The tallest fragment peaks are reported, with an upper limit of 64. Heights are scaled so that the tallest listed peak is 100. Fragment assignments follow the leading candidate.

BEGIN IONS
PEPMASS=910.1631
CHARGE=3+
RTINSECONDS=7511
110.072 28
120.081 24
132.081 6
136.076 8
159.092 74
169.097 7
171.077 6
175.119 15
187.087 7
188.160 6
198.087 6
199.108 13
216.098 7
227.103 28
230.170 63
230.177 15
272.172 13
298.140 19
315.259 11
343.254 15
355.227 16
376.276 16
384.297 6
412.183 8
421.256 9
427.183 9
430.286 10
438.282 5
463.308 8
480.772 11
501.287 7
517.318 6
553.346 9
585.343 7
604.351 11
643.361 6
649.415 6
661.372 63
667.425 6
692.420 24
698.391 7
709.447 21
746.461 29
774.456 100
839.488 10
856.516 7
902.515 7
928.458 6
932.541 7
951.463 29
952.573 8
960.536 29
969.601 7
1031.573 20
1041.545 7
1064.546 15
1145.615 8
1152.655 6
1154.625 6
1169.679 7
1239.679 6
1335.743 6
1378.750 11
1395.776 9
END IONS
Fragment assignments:
774.456  b6
159.092  W immonium
230.170  intact tag
661.372  b5
746.461  a6
960.536  b7
227.103  internal PE
692.420  y6-17
120.081  F immonium
709.447  y6
1031.573  b8
298.140  internal PEA
355.227  y6^2
175.119  y1
343.254  b1
272.172  y2
199.108  internal PE-28
1378.750  y12-17
604.351  b4
315.259  a1
839.488  y7-17
430.286  b2
1395.776  y12
427.183  internal PEAE
1145.615  b9
952.573  y8-17
169.097  internal PA
932.541  a7
216.098  internal NT
698.391  y12^2
856.516  y7
585.343  y10^2
1169.679  y10
969.601  y8
1152.655  y10-17
643.361  b5-18
517.318  b3
198.087  internal NT-18
438.282  internal PALR
What it could be:
1. [TMT6plex]-LSSSGIWANTSPEAELFPALRPR - 99%
Modified residues: a TMT 6/10/11-plex tag on the N-terminus
Calculated monoisotopic mass: 2727.4547 Da
Backbone bonds with an ion: 16 of 22
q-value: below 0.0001
Source protein: Tripartite motif-containing protein 26 (TRIM26, Q12899)
Taxon: Homo sapiens
Order not shown by the fragments: T10-S11, P12-E13, A14-E15, P18-R21

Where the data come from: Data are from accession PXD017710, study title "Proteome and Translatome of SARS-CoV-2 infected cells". The origin of the sample is Homo sapiens. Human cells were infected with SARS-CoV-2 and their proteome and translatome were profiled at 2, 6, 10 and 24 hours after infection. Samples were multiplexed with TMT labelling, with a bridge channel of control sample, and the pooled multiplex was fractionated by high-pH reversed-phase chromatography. Experimental condition: run type: fraction series; material: cells; fraction: 7. Proteins were digested with trypsin. Instrument and fragmentation method: Q Exactive HF, HCD.